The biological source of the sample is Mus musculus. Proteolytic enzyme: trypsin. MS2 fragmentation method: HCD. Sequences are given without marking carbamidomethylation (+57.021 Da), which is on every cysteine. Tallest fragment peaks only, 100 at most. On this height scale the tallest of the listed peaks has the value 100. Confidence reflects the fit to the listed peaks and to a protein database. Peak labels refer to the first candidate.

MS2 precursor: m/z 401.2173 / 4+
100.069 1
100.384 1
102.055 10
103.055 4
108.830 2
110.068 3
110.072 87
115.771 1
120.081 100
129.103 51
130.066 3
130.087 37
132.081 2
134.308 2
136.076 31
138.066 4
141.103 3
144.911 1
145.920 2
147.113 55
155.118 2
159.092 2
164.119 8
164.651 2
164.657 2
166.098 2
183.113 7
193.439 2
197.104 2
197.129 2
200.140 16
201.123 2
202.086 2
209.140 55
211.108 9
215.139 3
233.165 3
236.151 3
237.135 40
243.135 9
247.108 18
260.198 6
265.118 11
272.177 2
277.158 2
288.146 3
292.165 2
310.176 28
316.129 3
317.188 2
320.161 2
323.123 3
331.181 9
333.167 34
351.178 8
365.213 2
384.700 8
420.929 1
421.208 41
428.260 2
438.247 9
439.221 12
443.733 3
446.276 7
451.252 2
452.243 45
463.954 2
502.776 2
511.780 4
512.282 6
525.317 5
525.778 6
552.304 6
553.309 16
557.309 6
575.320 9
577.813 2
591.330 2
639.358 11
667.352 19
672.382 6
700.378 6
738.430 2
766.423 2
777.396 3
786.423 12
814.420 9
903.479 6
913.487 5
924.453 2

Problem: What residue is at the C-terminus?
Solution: Lysine, K.

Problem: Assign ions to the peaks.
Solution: 147.113 = y1, 310.176 = y2, 439.221 = y3, 552.304 = y4, 577.813 = y9²⁺, 237.135 = b2, 351.178 = b3, 331.181 = b6²⁺, 903.479 = b8, 452.243 = b8²⁺, 525.778 = b9²⁺, 129.103 = y1-H2O, 130.087 = y1-NH3, 292.165 = y2-H2O, 421.208 = y3-H2O, 211.108 = y3-H2O²⁺, 333.167 = b3-H2O, 443.733 = b8-NH3²⁺, 209.140 = a2, 215.139 = internal LE-CO, 243.135 = internal LE, 553.309 = internal PGRLE, 700.378 = internal PGRLEF, 102.055 = E immonium, 110.072 = H immonium, 120.081 = F immonium, 136.076 = Y immonium

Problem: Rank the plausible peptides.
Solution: {"HVNPGRLEFIEYK": "99%"}

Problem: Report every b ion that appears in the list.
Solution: b2, b3, b6, b8 and b9.

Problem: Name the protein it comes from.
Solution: E3 ubiquitin-protein ligase DTX3L (Dtx3l, Q3UIR3), residues 253 to 265.

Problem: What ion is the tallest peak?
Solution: That's F immonium at m/z 120.081, in other words the immonium ion of phenylalanine.